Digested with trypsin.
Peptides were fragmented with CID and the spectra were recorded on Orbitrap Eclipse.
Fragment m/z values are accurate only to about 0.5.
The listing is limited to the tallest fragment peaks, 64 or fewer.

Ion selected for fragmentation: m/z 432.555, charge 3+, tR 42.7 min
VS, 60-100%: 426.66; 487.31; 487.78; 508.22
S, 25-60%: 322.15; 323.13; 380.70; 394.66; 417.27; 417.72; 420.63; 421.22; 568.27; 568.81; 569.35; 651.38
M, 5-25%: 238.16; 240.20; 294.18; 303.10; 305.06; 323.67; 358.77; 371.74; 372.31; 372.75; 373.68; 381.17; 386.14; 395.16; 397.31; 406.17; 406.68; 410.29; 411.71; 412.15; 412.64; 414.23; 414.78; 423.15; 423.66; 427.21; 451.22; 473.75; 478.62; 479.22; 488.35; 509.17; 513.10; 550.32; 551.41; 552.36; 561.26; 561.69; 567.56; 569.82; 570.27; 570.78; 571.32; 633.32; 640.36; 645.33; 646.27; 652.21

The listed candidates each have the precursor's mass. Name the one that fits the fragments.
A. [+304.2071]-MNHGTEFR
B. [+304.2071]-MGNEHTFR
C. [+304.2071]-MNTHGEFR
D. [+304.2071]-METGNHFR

Answer: C
Matching the b and y ions to the spectrum gives 10 for A, 4 for B, 12 for C and 3 for D.

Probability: 99%
Interpreted peaks: 322.15 is y2, 373.68 is y6++, 394.66 is b4++, 423.15 is b5++, 426.66 is precursor-H2O+++, 451.22 is y3, 487.78 is b6++, 508.22 is y4, 509.17 is y4 isotope, 550.32 is b2, 551.41 is b2 isotope, 561.26 is b7++, 633.32 is b3-H2O, 645.33 is y5, 646.27 is y5 isotope, 651.38 is b3, 652.21 is b3 isotope